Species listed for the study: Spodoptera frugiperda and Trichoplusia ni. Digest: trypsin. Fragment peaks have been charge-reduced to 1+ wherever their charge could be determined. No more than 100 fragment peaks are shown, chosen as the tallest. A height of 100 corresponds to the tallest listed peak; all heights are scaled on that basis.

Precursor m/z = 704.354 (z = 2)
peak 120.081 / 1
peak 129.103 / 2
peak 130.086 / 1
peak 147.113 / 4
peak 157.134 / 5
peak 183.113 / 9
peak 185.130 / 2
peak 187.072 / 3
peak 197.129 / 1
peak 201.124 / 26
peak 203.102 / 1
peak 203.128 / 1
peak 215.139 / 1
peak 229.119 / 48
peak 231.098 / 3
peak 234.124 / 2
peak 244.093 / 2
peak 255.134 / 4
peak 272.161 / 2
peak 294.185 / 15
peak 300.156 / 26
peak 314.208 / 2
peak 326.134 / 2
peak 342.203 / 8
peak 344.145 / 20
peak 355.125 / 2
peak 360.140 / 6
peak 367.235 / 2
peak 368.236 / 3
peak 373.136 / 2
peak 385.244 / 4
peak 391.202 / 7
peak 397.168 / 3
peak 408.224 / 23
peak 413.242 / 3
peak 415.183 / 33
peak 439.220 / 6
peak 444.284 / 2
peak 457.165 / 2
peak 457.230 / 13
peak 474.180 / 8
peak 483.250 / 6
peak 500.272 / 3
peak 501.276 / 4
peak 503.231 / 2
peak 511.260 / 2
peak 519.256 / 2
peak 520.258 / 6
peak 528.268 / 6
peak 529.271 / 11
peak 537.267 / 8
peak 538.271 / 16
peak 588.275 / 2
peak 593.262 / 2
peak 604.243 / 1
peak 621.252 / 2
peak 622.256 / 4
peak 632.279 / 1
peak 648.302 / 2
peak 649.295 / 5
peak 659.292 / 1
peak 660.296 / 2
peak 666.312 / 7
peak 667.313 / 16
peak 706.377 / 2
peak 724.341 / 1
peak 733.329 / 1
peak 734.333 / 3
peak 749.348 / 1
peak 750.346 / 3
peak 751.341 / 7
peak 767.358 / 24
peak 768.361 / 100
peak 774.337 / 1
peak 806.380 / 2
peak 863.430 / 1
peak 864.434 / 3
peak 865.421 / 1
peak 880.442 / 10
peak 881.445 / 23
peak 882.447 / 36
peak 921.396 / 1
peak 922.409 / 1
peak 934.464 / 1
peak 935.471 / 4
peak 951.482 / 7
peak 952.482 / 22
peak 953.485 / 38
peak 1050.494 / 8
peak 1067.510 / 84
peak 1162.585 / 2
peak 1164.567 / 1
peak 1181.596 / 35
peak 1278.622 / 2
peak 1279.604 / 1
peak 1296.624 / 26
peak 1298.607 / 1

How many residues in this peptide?
It has 12 residues.

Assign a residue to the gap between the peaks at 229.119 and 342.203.
The step is 113.084; leucine or isoleucine (L/I) has residue mass 113.084 and matches it.

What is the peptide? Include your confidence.
LDLDAITEENFK, 99%

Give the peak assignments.
Imm-F 120.081 | y1-H2O 129.103 | y1-NH3 130.086 | y1 147.113 | a2 201.124 | b2 229.119 | y2 294.185 | int(LDA) 300.156 | a3 314.208 | b3 342.203 | int(DLD) 344.145 | int(EEN-H2O) 355.125 | int(TEE) 360.140 | int(EEN) 373.136 | y3-NH3 391.202 | y3 408.224 | int(LDAI) 413.242 | int(DLDA) 415.183 | b4-H2O 439.220 | b4 457.230 | int(TEEN) 474.180 | a5 500.272 | y4-H2O 519.256 | b5 528.268 | y4 537.267 | y5-H2O 648.302 | y5 666.312 | y6-H2O 749.348 | y6 767.358 | y7 880.442 | y8 951.482